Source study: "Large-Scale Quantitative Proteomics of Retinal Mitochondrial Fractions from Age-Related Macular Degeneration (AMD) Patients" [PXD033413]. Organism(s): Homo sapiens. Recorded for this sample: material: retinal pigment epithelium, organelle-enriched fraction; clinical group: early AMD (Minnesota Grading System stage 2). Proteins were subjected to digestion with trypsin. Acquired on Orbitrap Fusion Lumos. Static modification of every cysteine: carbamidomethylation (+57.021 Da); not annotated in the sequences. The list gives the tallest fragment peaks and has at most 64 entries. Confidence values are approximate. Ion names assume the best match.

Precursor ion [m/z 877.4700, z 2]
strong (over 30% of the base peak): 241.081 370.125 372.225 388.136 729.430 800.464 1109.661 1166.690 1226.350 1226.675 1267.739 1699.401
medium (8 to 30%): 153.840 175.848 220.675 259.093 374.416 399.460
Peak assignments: 372.23: y3 +PQK; 729.43: y6 +PLF; 800.46: y7 +A; 1109.66: y10 +PVI; 1166.69: y11 +G; 1267.74: y12 +T; 259.09: b2 +EE; 388.14: b3 +E; 241.08: b2-H2O; 370.13: b3-H2O
Peptide call: EEEVTGPVIAPLFPQK 0.99
Modifications: none
Molecular formula: C81H128N18O25
Monoisotopic mass: 1752.9298 Da
Precursor error: -2.5 ppm
Bond coverage: 8 of 15
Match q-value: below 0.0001
Protein match: U5 small nuclear ribonucleoprotein 200 kDa helicase (SNRNP200, O75643)
Protein positions: 2044-2059
Organism: Homo sapiens
Measured neutral mass: 1752.925 Da
Order not shown by the fragments: P7-I9, P11-F13, P14-K16